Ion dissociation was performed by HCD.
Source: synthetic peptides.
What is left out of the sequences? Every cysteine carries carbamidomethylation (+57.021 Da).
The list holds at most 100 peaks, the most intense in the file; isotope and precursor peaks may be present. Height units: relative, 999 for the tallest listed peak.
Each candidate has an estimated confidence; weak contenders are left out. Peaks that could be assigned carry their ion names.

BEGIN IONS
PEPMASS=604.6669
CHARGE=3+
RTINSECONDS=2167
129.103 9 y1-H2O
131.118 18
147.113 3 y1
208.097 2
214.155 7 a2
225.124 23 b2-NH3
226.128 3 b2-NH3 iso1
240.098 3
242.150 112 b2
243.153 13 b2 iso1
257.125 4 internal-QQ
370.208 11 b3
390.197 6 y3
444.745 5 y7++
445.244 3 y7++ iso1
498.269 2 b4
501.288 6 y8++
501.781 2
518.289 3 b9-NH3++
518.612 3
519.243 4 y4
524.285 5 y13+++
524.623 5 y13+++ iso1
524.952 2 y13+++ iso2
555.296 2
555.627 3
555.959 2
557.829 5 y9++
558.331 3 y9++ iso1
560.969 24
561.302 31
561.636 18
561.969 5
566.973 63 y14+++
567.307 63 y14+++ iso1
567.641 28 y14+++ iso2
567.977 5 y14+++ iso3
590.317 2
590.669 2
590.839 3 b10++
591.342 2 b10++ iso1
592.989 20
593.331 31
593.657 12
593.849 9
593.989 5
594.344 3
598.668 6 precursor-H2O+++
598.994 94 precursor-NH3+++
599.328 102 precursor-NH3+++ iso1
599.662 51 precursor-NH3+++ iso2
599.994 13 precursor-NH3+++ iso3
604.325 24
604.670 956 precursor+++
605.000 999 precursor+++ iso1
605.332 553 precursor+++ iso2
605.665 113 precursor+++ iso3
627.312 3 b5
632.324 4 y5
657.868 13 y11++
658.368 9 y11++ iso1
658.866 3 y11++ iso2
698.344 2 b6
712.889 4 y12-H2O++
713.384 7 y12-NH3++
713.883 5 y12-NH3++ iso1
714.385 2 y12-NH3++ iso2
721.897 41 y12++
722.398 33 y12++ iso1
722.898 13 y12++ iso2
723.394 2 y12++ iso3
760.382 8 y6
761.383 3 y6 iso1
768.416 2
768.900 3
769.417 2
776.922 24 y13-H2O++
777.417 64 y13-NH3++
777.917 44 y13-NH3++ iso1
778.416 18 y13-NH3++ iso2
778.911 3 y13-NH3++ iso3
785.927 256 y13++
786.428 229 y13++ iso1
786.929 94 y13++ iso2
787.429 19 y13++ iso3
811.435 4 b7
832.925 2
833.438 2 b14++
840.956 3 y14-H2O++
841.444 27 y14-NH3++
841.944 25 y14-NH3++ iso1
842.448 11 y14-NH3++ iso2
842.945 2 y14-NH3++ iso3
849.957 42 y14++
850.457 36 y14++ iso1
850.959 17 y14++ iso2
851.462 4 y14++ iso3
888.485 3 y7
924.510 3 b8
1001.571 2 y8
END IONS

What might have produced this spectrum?
IQQQEALLKQLENEK
Posterior probability: 99%